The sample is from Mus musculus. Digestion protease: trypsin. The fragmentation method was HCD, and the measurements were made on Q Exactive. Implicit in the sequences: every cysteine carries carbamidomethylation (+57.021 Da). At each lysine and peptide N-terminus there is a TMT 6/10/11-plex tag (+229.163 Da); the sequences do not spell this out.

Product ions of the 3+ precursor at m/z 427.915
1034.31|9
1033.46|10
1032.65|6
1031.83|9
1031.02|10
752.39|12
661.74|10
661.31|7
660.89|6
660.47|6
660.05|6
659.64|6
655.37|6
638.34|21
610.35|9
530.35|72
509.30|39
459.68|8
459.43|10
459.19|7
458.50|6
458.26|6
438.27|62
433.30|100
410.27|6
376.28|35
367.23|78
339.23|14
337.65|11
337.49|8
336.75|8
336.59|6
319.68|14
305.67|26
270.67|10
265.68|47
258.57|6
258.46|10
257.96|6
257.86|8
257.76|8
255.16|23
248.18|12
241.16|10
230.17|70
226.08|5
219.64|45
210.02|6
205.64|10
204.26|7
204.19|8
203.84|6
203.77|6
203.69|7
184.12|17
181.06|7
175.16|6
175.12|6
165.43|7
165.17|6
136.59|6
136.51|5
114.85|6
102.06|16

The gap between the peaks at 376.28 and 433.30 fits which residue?
Measured gap 57.02 versus residue mass 57.02: a match to glycine (G).

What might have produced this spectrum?
- HAAENPGK (prob. 99%)

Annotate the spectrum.
m/z 102.06: imm(E)
m/z 184.12: b1 2+
m/z 219.64: b2 2+
m/z 230.17: cleaved tag
m/z 255.16: b3 2+
m/z 265.68: y3 2+
m/z 319.68: b4 2+
m/z 339.23: a1
m/z 367.23: b1
m/z 376.28: y1
m/z 410.27: a2
m/z 433.30: y2
m/z 438.27: b2
m/z 458.26: y7 2+
m/z 509.30: b3
m/z 530.35: y3
m/z 610.35: a4
m/z 638.34: b4
m/z 752.39: b5

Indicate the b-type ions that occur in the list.
b1, b2, b3, b4 and b5.